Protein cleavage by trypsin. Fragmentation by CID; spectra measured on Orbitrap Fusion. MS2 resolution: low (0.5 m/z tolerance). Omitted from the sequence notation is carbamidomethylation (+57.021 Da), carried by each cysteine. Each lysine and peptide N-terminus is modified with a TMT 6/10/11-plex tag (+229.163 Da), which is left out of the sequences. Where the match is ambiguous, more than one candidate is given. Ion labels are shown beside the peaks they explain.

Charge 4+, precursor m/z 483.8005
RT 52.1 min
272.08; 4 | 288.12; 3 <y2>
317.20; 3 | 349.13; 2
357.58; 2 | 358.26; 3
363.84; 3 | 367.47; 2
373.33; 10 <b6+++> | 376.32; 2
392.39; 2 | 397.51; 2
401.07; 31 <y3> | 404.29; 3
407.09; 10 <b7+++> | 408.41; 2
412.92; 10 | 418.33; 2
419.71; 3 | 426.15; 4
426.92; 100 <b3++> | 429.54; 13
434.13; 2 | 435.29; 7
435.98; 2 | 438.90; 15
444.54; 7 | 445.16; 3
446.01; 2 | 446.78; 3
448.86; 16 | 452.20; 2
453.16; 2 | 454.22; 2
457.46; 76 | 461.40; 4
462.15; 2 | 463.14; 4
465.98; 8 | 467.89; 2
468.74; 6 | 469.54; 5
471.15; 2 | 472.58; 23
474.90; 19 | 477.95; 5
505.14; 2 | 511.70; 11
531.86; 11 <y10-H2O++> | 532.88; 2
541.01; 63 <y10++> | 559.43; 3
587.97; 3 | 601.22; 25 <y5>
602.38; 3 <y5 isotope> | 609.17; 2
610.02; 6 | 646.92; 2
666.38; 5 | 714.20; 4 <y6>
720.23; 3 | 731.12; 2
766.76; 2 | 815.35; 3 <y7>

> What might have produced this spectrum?
1. QKHPPATLEAIIR (99%)

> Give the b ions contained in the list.
b3, b6 and b7.

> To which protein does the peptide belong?
Lysine-specific demethylase 5C (KDM5C, P41229), residues 995 to 1007 (other genes whose proteins hold it: 1).

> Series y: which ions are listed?
y2, y3, y5, y6, y7 and y10.